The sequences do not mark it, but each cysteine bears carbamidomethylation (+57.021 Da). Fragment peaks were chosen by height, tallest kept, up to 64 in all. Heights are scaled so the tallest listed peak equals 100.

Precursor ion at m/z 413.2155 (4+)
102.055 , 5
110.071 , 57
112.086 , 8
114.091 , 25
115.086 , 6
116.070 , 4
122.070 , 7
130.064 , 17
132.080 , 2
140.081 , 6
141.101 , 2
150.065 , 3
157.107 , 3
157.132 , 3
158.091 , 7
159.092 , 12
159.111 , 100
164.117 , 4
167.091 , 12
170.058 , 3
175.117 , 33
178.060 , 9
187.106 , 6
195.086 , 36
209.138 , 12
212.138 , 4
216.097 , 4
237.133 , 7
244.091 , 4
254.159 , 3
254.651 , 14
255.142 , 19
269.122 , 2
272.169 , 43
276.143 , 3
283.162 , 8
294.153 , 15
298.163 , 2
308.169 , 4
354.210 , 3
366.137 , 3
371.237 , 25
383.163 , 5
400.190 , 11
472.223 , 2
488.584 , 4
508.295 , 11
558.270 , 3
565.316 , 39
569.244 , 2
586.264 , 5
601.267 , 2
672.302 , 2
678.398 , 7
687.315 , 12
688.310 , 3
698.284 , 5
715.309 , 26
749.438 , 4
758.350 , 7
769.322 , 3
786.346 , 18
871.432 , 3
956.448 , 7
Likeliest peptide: SVNERWEAIGHVPR
Conf.: near certain, 99%
Modifications: none | Calculated mass: 1648.8434 Da | Error: -6.3 ppm | Intensity explained: 72% | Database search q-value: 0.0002 | Source protein: DUF349 domain-containing protein (SCO1511, Q8CK26) | Protein positions: 304-317 | Residues the ladder does not order: S1-V2, N3-E7
Peak assignments:
102.055,imm. E
110.071,imm. H
112.086,imm. R-NH3
157.107,y1-H2O+
158.091,y1-NH3+
159.092,imm. W
159.111,a2+
167.091,int. GH-CO
175.117,y1+
187.106,b2+
195.086,int. GH
209.138,int. HV-CO
216.097,int. NE-CO
237.133,int. HV
244.091,int. NE
254.159,y2-H2O+
254.651,y4++
255.142,y2-NH3+
272.169,y2+
283.162,y5++
294.153,int. GHV
308.169,int. IGH
354.210,y3-NH3+
371.237,y3+
400.190,int. NER
472.223,int. ERW
488.584,y12+++
508.295,y4+
565.316,y5+
586.264,int. NERW
601.267,int. ERWE
678.398,y6+
749.438,y7+

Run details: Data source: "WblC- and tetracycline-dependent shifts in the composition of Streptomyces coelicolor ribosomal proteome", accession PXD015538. organism=Streptomyces coelicolor A3(2). YEME cultures treated with 0.25 µg/ml tetracycline for 2 h; 70S ribosomes purified by sucrose gradient, urea denatured, reduced, alkylated, trypsin digested, C18 cleaned; nanoLC C18 100 min gradient, Q Exactive HCD, label-free quantification in MaxQuant. Conditions of this sample: strain: A3(2); material: 70S ribosome fraction; genotype: wild type; treatment: untreated. Cleavage enzyme: trypsin. These are HCD spectra acquired on Q Exactive.